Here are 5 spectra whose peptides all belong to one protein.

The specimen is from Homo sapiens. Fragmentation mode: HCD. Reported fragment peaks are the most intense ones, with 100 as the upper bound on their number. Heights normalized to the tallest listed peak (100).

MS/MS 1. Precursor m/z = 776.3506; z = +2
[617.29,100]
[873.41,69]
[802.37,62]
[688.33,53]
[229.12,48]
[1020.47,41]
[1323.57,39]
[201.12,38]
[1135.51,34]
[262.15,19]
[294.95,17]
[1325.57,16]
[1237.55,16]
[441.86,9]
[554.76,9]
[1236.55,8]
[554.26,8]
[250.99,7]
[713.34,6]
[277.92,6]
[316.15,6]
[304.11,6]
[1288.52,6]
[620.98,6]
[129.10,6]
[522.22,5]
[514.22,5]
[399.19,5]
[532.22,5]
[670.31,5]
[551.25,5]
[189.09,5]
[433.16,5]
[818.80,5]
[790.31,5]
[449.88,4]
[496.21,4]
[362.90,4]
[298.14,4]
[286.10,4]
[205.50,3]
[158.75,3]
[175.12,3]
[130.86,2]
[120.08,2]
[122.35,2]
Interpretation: VESTDFANAPEESR, confident, 99%
Fragment assignments: y1 at 175.12 | y2 at 262.15 | y5 at 617.29 | y6 at 688.33 | y7 at 802.37 | y8 at 873.41 | y9 at 1020.47 | y10 at 1135.51 | y11 at 1236.55 | y12 at 1323.57 | b2 at 229.12 | b3 at 316.15 | b5 at 532.22 | y6-H2O at 670.31 | b3-H2O at 298.14 | b4-H2O at 399.19 | b5-H2O at 514.22 | a2 at 201.12 | int ST at 189.09 | int STD-H2O at 286.10 | int STD at 304.11 | int ESTD at 433.16 | immonium F at 120.08

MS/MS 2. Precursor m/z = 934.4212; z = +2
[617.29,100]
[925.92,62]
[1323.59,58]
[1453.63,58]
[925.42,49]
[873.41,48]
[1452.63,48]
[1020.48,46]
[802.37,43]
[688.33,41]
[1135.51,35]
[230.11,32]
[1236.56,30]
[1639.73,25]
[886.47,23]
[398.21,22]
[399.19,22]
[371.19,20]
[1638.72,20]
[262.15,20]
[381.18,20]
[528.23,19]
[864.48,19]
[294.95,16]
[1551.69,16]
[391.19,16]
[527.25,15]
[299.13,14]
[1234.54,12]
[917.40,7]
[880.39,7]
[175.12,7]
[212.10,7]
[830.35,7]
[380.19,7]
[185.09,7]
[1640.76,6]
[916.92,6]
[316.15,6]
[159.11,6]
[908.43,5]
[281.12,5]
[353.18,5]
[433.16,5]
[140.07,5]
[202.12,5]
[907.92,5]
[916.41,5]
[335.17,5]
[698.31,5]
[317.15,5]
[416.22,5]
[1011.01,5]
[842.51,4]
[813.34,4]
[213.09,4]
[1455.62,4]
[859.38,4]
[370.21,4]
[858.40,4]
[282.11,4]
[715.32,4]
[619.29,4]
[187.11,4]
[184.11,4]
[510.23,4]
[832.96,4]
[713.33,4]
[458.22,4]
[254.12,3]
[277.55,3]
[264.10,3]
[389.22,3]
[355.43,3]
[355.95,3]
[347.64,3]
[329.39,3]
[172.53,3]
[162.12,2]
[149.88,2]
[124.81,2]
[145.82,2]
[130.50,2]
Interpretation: QTSVESTDFANAPEESR, confident, 99%
Fragment assignments: y1 at 175.12 | y2 at 262.15 | y3 at 391.19 | y5 at 617.29 | y6 at 688.33 | y7 at 802.37 | y8 at 873.41 | y9 at 1020.48 | y10 at 1135.51 | y11 at 1236.56 | y12 at 1323.59 | y13 at 1452.63 | y14 at 1551.69 | y15 at 1638.72 | b2 at 230.11 | b3 at 317.15 | b4 at 416.22 | b2-H2O at 212.10 | b2-NH3 at 213.09 | b3-H2O at 299.13 | b4-H2O at 398.21 | b4-NH3 at 399.19 | b5-H2O at 527.25 | b5-NH3 at 528.23 | b7-H2O at 715.32 | b8-H2O at 830.35 | b12-NH3 at 1234.54 | a2 at 202.12 | prec-H2O++ at 925.42 | prec-NH3++ at 925.92 | int SV-CO at 159.11 | int SV at 187.11 | int SVE at 316.15 | int ESTD at 433.16 | y13 13C at 1453.63 | y15 13C at 1639.73

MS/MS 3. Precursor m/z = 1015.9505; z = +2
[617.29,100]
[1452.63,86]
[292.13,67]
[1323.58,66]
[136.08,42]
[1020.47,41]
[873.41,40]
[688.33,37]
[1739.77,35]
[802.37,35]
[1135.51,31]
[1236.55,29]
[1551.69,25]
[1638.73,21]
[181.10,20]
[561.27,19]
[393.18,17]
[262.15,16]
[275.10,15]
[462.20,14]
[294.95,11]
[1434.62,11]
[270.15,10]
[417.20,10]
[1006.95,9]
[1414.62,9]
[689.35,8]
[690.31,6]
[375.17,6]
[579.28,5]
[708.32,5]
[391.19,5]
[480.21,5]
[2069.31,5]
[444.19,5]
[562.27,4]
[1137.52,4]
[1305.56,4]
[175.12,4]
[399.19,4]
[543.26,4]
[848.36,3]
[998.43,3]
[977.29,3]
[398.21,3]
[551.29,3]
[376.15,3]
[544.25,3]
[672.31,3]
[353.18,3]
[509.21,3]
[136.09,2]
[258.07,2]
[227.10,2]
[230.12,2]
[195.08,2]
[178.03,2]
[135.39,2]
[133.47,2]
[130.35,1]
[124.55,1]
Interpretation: YQTSVESTDFANAPEESR, confident, 99%
Fragment assignments: y1 at 175.12 | y2 at 262.15 | y3 at 391.19 | y5 at 617.29 | y6 at 688.33 | y7 at 802.37 | y8 at 873.41 | y9 at 1020.47 | y10 at 1135.51 | y11 at 1236.55 | y12 at 1323.58 | y13 at 1452.63 | y14 at 1551.69 | y15 at 1638.73 | y16 at 1739.77 | b2 at 292.13 | b3 at 393.18 | b4 at 480.21 | b5 at 579.28 | b6 at 708.32 | b13 at 1414.62 | y12-H2O at 1305.56 | y13-H2O at 1434.62 | b2-NH3 at 275.10 | b3-H2O at 375.17 | b3-NH3 at 376.15 | b4-H2O at 462.20 | b5-H2O at 561.27 | b6-H2O at 690.31 | a5 at 551.29 | prec-H2O++ at 1006.95 | int TSVE at 417.20 | immonium Y at 136.08

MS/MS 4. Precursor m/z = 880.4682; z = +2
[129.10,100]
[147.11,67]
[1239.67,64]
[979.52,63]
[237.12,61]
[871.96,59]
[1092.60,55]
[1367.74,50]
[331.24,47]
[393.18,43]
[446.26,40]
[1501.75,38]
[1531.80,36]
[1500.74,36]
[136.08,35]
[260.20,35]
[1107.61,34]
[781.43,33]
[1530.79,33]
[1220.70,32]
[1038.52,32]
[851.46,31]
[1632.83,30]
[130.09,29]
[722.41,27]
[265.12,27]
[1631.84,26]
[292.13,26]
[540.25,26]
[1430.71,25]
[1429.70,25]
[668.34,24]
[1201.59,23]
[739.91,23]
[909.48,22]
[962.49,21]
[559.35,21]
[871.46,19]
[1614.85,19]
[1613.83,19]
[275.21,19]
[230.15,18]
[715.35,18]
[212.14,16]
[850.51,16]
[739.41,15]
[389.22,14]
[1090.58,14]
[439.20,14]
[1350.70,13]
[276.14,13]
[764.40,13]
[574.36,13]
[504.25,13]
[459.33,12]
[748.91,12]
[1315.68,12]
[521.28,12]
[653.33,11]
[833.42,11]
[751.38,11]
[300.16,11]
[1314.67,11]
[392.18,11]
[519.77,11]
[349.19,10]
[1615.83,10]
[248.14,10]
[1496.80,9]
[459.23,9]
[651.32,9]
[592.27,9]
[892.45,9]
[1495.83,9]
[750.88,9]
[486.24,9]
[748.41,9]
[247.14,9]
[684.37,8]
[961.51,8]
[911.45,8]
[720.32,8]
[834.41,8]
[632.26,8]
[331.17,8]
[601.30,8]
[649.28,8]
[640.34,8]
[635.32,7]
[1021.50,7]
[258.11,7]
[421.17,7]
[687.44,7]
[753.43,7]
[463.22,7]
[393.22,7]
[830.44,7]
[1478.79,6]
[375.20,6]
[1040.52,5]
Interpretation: KTYQFLQEYLDAIK, confident, 99%
Fragment assignments: y1 at 147.11 | y2 at 260.20 | y3 at 331.24 | y4 at 446.26 | y5 at 559.35 | y6 at 722.41 | y7 at 851.46 | y8 at 979.52 | y9 at 1092.60 | y10 at 1239.67 | y11++ at 684.37 | y12 at 1530.79 | y13 at 1631.84 | b2 at 230.15 | b3 at 393.22 | b5 at 668.34 | b6 at 781.43 | b7 at 909.48 | b8 at 1038.52 | b8++ at 519.77 | b9 at 1201.59 | b9++ at 601.30 | b10 at 1314.67 | b11 at 1429.70 | b11++ at 715.35 | b12 at 1500.74 | b12++ at 750.88 | b13 at 1613.83 | y1-H2O at 129.10 | y1-NH3 at 130.09 | y8-NH3 at 962.49 | y11-NH3 at 1350.70 | b2-H2O at 212.14 | b3-H2O at 375.20 | b4-NH3 at 504.25 | b5-NH3 at 651.32 | b6-NH3 at 764.40 | b7-NH3 at 892.45 | b8-NH3 at 1021.50 | a5 at 640.34 | a6 at 753.43 | prec-H2O++ at 871.46 | prec-NH3++ at 871.96 | int TY-CO at 237.12 | int QF-CO at 248.14 | int QE at 258.11 | int TY at 265.12 | int QF at 276.14 | int YQ at 292.13 | int LDA at 300.16 | int QFL at 389.22 | int YLD at 392.18 | int TYQ at 393.18 | int QEY at 421.17 | int YQF at 439.20 | int YLDA at 463.22 | int TYQF at 540.25 | immonium Y at 136.08 | b12++ 13C at 751.38 | b10 13C at 1315.68 | b11 13C at 1430.71 | b12 13C at 1501.75 | y12 13C at 1531.80 | y13 13C at 1632.83

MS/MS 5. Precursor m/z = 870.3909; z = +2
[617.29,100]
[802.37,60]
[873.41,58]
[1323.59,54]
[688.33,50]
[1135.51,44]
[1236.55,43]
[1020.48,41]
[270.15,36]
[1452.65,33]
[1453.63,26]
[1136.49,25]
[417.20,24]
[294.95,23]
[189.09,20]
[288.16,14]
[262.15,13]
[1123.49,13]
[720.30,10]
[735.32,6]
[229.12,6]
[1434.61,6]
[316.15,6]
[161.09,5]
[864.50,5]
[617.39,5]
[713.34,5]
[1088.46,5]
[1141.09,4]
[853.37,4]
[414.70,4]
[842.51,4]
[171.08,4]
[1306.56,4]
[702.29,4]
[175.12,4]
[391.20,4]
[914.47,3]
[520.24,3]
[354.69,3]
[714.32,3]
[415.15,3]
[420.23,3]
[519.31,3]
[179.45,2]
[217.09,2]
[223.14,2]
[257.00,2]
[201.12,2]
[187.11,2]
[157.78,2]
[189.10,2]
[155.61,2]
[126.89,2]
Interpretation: TSVESTDFANAPEESR, confident, 99%
Fragment assignments: y1 at 175.12 | y2 at 262.15 | y3 at 391.20 | y5 at 617.29 | y6 at 688.33 | y7 at 802.37 | y8 at 873.41 | y9 at 1020.48 | y10 at 1135.51 | y11 at 1236.55 | y12 at 1323.59 | b2 at 189.09 | b3 at 288.16 | b4 at 417.20 | b7 at 720.30 | b11 at 1123.49 | y12-NH3 at 1306.56 | y13-H2O at 1434.61 | b2-H2O at 171.08 | b3-H2O at 270.15 | b7-H2O at 702.29 | a2 at 161.09 | int SV at 187.11 | int VE-CO at 201.12 | int VE at 229.12 | int SVE at 316.15

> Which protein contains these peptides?
Serpin B4 (SERPINB4, P48594).

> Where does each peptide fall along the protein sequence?
KTYQFLQEYLDAIK (111-124), YQTSVESTDFANAPEESR (127-144), QTSVESTDFANAPEESR (128-144), TSVESTDFANAPEESR (129-144), VESTDFANAPEESR (131-144).

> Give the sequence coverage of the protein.
Coverage: 32 of 390 residues, 8%.